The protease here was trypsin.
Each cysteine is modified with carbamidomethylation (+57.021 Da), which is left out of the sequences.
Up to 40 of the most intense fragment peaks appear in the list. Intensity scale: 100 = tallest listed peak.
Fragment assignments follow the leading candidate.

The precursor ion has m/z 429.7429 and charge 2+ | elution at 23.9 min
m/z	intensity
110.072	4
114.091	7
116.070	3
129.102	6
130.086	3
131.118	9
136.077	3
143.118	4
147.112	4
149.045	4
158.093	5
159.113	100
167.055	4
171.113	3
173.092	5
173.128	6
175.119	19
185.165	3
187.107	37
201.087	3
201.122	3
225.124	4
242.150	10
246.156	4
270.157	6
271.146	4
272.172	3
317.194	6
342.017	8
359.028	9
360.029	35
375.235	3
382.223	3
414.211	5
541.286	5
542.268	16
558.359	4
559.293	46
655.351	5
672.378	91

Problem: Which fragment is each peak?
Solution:
175.119 y(1) +R
246.156 y(2) +A
317.194 y(3) +A
559.293 y(5) +QN
672.378 y(6) +L
187.107 b(2) +SV
158.093 y(1)-NH3
414.211 y(4)-NH3
542.268 y(5)-NH3
655.351 y(6)-NH3
159.113 a(2)
242.150 LQ internal

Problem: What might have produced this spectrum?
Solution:
#1 SVLQNAAR	very strong, 99%

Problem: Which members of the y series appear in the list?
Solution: y1, y2, y3, y5 and y6.